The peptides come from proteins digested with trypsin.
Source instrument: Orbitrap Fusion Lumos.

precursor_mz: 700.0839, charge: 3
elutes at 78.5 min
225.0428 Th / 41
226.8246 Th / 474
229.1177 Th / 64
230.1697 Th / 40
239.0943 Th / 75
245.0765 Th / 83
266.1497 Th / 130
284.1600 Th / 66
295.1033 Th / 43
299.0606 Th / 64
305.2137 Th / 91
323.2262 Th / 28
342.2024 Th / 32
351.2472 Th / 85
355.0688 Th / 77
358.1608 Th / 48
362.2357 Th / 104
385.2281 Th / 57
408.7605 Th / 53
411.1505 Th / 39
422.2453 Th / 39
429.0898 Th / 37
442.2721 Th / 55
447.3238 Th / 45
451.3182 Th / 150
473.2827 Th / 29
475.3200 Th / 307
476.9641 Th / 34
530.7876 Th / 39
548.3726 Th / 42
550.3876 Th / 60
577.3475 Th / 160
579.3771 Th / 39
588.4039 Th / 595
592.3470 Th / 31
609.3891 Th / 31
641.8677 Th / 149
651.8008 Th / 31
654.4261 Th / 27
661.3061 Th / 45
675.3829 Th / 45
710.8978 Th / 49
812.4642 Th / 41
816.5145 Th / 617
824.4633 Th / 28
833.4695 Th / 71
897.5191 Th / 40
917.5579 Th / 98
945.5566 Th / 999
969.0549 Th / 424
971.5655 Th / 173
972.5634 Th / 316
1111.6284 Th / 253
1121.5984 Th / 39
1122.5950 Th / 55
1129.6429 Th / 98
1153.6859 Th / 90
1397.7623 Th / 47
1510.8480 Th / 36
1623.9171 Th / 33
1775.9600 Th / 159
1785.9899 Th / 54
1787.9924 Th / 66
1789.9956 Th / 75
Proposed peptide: unknown
Measured neutral mass: 2097.230 Da